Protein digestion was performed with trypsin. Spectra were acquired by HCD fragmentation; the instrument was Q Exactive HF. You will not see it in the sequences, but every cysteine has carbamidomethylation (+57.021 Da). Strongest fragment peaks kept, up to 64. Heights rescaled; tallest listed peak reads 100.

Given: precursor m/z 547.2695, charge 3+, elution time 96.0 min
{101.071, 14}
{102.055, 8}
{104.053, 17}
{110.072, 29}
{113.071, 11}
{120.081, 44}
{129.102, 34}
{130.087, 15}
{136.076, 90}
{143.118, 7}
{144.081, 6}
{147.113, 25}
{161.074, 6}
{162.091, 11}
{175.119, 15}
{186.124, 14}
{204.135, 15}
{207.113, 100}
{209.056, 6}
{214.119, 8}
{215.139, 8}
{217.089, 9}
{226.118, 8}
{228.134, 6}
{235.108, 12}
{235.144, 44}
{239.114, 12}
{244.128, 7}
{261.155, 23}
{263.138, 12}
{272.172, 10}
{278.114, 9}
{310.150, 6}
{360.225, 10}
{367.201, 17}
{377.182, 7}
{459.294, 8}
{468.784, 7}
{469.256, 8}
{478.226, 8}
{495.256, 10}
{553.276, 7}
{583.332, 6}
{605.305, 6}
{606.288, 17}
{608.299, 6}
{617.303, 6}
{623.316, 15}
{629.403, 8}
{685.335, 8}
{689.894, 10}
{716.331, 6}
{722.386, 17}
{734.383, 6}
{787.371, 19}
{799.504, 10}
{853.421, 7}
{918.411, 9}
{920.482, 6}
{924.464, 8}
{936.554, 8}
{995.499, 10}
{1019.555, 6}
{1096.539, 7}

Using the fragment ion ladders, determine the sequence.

Precursor: m/z 547.2695; charge: 3+; neutral mass: 1638.787 Da.

y ions in order from the C-terminus, measured from water plus a proton (19.018):
y1 147.113: +128.095 = K
y2 204.135: +57.022 = G
y3 367.201: +163.066 = Y
y4 495.256: +128.055 = Q
y5 623.316: +128.060 = Q
y6 722.386: +99.070 = V
y7 853.421: +131.035 = M
y8 924.464: +71.043 = A
y9 995.499: +71.035 = A
y10 1096.539: +101.040 = T
From the last y ion to the whole peptide (MH+): 543.25 = a gap that this step does not resolve

Series: b; read from: N-terminus; start: a proton (1.007):
b2 235.108: +234.101 = a gap consistent with A + Y, or F + S, or H + P
b ion 716.331: +481.223 = a gap that this step does not resolve
b ion 787.371: +71.040 = A
b ion 918.411: +131.040 = M

Between the cleavages of b 235.108 and y 1096.539, by the precursor mass: 309.15 = a gap that this step does not resolve

What the steps support is [gap 234.101][gap 309.15]TAAMVQQYGK; they leave the rest open.

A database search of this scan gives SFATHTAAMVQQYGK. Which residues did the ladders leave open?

The gap of 234.101 is SF, calculated 234.100.
The gap of 309.15 is ATH, calculated 309.144.
Whole peptide: calculated 1638.782 Da, measured 1638.787.

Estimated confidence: confident, 99%
Labelled peaks: immonium Q 101.071, immonium M 104.053, immonium H 110.072, immonium F 120.081, y1-H2O 129.102, y1-NH3 130.087, immonium Y 136.076, y1 147.113, y2-H2O 186.124, y2 204.135, a2 207.113, int(TAA-H2O) 226.118, int(VQ) 228.134, b2 235.108, int(TH) 239.114, int(TAA) 244.128, int(ATH) 310.150, y3 367.201, y4-NH3 478.226, y4 495.256, y5-NH3 606.288, y11-H2O 2+ 608.299, y11 2+ 617.303, y5 623.316, b7 716.331, y6 722.386, b8 787.371, y7 853.421, b9 918.411, y8 924.464, y9 995.499, y10 1096.539